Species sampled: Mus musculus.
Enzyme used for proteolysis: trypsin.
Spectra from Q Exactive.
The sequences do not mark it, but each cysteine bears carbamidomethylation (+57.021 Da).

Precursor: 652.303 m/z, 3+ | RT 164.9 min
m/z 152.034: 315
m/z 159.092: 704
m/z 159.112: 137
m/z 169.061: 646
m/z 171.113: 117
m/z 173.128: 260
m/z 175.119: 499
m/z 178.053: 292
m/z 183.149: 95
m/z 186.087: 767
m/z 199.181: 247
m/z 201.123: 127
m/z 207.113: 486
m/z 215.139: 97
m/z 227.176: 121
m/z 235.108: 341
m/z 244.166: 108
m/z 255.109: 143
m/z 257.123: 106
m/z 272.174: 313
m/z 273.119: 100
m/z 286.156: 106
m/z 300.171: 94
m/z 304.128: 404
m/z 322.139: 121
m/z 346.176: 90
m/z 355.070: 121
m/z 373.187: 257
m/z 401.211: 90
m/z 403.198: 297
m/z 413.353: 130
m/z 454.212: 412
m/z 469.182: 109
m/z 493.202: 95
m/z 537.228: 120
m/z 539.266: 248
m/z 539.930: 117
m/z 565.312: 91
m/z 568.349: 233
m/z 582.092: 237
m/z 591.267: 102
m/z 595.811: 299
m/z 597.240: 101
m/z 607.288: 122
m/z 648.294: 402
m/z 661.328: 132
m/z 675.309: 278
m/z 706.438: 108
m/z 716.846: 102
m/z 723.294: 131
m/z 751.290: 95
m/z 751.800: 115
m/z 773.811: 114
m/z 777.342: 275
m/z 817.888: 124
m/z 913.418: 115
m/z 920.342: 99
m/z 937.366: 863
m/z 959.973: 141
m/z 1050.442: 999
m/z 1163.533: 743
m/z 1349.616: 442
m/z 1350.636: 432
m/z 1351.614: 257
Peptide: GQSFSVWIICEGHCFK (0.99)
PTMs: only the fixed ones; Formula: C88H127N23O24S2; Calculated monoisotopic mass: 1953.8866 Da; Explained intensity: 60%; Bond coverage: 10 of 15; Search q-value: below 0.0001; Protein: Galectin-9 (Lgals9, O08573); Species: Mus musculus; Precursor neutral mass: 1953.887 Da; Order not fixed by the main ion series: G1-Q2, F4-V6, C14-K16
Fragment assignments: {"immonium W": 159.092, "b2-NH3": 169.061, "b2": 186.087, "II-CO internal": 199.181, "SF-CO internal": 207.113, "II internal": 227.176, "SF internal": 235.108, "b3-H2O": 255.109, "WI-CO internal": 272.174, "b3": 273.119, "VW internal": 286.156, "WI internal": 300.171, "SFS-H2O internal": 304.128, "SFS internal": 322.139, "SVW internal": 373.187, "y3": 454.212, "y7^2": 469.182, "y4": 591.267, "y5": 648.294, "y10^2": 675.309, "y6": 777.342, "y7-NH3": 920.342, "y7": 937.366, "y8": 1050.442, "y9": 1163.533, "y10": 1349.616}